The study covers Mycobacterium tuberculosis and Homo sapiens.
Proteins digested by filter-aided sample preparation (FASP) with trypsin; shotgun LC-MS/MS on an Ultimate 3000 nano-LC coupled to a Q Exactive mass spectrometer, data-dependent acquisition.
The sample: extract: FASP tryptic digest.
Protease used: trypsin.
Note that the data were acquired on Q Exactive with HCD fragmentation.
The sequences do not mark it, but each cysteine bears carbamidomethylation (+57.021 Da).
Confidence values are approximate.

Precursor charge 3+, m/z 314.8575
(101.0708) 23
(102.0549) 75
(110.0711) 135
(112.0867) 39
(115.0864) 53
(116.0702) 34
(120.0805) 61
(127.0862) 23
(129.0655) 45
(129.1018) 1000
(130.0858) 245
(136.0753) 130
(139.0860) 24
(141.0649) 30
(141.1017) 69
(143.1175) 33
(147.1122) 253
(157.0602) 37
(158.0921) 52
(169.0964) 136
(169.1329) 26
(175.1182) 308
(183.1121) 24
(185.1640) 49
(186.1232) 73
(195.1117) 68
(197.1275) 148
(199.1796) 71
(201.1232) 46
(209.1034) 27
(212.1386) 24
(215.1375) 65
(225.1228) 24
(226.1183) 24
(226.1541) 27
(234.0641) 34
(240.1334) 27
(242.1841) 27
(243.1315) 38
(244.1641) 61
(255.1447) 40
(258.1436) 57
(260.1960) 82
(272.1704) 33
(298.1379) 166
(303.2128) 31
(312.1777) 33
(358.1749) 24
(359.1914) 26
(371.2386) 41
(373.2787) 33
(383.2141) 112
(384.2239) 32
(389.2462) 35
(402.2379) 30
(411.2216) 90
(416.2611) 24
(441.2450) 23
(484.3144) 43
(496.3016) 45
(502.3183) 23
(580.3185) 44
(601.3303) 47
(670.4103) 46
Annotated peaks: 147.11 is y1, 260.20 is y2, 373.28 is y3, 502.32 is y4, 670.41 is y6, 441.25 is b5, 129.10 is y1-H2O, 130.09 is y1-NH3, 242.18 is y2-H2O, 484.31 is y4-H2O, 255.14 is b3-H2O, 102.05 is Imm-E
Candidate: SGKPAELLK
Estimated confidence: high
Theoretical neutral mass: 941.5546 Da | Share of listed intensity explained: 39% | Cleavages seen: 5 of 8 | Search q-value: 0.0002 | From protein: Transketolase (TKT, P29401) | Taxon: Homo sapiens